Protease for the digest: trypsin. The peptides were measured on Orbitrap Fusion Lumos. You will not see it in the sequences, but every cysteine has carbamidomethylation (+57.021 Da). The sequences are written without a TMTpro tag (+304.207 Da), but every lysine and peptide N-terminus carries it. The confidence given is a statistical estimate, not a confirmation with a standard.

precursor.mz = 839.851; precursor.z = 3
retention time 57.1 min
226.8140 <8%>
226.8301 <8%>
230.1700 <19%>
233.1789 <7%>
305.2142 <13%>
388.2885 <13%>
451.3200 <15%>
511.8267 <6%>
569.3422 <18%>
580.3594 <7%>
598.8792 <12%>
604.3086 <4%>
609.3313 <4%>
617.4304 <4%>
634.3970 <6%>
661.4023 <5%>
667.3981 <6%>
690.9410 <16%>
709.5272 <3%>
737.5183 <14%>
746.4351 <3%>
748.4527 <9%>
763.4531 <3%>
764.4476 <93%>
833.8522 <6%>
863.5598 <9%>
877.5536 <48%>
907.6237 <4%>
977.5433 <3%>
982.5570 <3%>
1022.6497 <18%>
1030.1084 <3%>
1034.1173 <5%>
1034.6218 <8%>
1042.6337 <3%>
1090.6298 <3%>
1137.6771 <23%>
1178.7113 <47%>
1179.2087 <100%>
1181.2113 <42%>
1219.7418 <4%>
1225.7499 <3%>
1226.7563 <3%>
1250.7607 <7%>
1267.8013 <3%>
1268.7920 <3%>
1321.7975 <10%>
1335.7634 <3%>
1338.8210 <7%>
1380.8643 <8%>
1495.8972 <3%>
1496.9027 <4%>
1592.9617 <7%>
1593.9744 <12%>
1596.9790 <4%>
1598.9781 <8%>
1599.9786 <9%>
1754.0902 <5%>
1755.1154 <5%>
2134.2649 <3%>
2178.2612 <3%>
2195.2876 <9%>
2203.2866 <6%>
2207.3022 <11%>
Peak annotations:
451.3200  y1
580.3594  y2
667.3981  y3
764.4476  y4
598.8792  y5^2
634.3970  y6^2
1380.8643  y7
690.9410  y7^2
1495.8972  y8
748.4527  y8^2
737.5183  b1
907.6237  b3
1022.6497  b4
511.8267  b4^2
1137.6771  b5
569.3422  b5^2
1250.7607  b6
1321.7975  b7
661.4023  b7^2
1754.0902  b8
877.5536  b8^2
1034.1173  b11^2
746.4351  y4-H2O
709.5272  a1
833.8522  precursor-H2O^3
617.4304  internal LAK
305.2142  tag ion
1034.6218  b11^2 M+1
1496.9027  y8 M+1
Best hit: KGLDDLAKPSEK
Estimated probability: 99%
Alternative assignments: nothing close
Elemental formula: C88[13C]28H197N19[15N]8O32; Theoretical neutral mass: 2516.5320 Da; Backbone bonds with an ion: 10 of 11; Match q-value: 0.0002; Precursor neutral mass: 2516.531 Da